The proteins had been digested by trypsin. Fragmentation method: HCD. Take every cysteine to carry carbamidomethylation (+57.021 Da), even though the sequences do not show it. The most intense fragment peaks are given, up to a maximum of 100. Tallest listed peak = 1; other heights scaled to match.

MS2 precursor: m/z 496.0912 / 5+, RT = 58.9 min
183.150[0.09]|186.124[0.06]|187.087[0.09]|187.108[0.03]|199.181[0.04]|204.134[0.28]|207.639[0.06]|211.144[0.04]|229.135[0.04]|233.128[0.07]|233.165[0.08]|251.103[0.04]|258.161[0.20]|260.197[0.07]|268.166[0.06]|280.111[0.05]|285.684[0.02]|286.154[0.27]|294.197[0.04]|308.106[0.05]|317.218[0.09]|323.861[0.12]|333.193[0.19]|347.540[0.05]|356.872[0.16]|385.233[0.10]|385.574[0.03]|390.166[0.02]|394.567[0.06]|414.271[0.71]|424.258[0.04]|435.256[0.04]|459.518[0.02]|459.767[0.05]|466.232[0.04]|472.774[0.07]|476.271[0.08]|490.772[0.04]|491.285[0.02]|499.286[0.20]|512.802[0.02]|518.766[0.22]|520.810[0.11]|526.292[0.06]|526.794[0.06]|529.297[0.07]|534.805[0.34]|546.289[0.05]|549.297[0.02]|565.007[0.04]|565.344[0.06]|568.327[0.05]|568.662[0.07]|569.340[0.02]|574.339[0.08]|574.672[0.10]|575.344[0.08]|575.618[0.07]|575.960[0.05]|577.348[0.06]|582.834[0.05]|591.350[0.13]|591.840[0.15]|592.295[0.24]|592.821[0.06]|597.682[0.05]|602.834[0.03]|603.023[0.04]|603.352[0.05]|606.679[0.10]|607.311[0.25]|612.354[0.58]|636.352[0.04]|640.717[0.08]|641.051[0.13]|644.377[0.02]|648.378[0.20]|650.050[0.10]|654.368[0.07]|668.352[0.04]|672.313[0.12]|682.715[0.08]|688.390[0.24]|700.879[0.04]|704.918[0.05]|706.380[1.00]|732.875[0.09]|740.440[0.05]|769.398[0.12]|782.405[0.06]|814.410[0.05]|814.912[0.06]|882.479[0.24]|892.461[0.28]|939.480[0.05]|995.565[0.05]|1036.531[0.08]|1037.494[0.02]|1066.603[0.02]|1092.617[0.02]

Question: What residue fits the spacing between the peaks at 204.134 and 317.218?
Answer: The spacing comes out at 113.084. That corresponds to leucine or isoleucine (L/I), residue mass 113.084.

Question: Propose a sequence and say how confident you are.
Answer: TRRRDLAQALINRGVNLDPLGK
Certainty: 0.99

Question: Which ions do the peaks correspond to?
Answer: {"y2-H2O": 186.124, "y2-NH3": 187.108, "y2": 204.134, "y4^2": 207.639, "b5^3": 229.135, "internal-PLG": 268.166, "b4^2": 285.684, "y3": 317.218, "b8^3": 333.193, "b9^3": 356.872, "b10^3": 394.567, "y4": 414.271, "b7^2": 435.256, "b8-NH3^2": 490.772, "b8^2": 499.286, "b9-NH3^2": 526.292, "b9-NH3^2 M+1": 526.794, "y5": 529.297, "b9^2": 534.805, "b15^3": 574.339, "b15^3 M+1": 574.672, "b10-NH3^2": 582.834, "b10^2": 591.350, "b16^3": 612.354, "y12^2": 648.378, "b17^3": 650.050, "b5-NH3": 668.352, "b18^3": 688.390, "y14^2": 740.440}